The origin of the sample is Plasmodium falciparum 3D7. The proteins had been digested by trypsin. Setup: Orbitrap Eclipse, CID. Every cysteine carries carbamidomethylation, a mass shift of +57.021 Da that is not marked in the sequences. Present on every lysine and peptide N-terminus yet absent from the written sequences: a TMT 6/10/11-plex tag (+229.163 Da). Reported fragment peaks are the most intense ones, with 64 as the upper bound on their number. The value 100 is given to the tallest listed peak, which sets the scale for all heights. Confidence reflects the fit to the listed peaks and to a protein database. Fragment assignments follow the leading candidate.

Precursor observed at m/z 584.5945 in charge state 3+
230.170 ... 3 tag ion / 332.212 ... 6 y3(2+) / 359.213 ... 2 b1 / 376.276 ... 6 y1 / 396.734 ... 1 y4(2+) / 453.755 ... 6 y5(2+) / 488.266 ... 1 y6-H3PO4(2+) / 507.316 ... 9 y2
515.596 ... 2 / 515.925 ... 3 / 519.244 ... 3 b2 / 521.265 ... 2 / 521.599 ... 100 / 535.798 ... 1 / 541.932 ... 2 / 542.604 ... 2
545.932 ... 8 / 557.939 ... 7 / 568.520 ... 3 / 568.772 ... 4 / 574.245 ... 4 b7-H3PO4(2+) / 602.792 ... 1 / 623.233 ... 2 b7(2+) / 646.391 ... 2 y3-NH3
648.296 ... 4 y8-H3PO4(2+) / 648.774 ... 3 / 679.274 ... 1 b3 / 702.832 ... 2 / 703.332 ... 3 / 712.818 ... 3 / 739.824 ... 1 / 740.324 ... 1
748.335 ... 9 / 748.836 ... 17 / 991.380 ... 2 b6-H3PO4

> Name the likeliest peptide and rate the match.
1. ECCS[+79.9663]NERMK (prob. 0.99)